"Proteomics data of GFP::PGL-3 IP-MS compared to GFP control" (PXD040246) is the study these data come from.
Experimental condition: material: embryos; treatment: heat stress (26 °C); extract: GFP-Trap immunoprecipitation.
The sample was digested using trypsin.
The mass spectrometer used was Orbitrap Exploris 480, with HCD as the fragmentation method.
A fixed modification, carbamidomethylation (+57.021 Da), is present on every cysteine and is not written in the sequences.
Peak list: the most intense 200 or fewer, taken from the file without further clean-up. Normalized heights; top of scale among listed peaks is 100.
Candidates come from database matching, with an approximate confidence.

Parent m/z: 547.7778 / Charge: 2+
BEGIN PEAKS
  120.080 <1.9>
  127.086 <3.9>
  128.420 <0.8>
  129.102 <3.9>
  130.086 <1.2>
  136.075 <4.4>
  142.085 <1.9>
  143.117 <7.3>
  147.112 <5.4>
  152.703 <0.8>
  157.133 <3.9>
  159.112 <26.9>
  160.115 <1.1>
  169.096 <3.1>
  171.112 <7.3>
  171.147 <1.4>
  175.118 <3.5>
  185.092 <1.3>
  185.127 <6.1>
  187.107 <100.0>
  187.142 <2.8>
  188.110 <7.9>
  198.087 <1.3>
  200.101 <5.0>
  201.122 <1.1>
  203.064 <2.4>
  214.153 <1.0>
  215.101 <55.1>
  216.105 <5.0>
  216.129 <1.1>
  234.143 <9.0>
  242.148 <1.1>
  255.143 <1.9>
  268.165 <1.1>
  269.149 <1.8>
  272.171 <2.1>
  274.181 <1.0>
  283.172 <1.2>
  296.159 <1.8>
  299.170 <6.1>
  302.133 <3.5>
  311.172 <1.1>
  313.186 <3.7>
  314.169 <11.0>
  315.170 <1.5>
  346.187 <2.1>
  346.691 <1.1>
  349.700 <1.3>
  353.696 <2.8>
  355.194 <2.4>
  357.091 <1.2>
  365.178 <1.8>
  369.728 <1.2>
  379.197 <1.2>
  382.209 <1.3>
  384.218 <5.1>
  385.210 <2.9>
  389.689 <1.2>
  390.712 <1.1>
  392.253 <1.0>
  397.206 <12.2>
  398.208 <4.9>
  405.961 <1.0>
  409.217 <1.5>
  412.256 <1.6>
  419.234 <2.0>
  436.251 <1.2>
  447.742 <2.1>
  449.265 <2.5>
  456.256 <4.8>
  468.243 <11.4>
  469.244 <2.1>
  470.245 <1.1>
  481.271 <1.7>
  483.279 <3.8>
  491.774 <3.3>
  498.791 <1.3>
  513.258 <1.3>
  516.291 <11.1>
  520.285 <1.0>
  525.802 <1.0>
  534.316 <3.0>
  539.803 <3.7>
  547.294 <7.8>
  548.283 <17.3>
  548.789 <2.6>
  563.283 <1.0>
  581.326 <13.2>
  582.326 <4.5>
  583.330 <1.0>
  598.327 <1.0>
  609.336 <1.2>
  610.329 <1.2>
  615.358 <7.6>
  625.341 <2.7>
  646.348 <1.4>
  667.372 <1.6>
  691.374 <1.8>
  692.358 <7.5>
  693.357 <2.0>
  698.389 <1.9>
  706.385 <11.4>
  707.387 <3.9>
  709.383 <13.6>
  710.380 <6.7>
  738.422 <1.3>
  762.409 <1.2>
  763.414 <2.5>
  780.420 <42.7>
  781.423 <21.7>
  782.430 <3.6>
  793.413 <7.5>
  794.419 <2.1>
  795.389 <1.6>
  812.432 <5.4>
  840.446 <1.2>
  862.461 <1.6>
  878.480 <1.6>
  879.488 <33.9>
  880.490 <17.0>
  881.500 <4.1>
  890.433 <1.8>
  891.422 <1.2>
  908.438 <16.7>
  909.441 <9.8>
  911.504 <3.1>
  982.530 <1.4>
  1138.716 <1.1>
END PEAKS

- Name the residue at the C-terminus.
  Arginine, written R.

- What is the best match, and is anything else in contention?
    SVDSPSIFSR (prob. 99%)

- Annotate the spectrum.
  187.107,b2
159.112,a2
908.438,y8
706.385,y6
909.441,y8 13C
188.110,b2 13C
793.413,y7
707.387,y6 13C
175.118,y1
302.133,b3
169.096,b2-H2O
353.696,y6²⁺
794.419,y7 13C
120.080,Imm-F
890.433,y8-H2O
409.217,y3
891.422,y8-NH3
609.336,y5
160.115,a2 13C

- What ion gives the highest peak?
  The m/z 187.107 peak is b2, meaning the first 2 residues (SV), charge 1+.

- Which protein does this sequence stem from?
  Transmembrane protein 201 homolog (samp-1, Q22747), residues 486 to 495.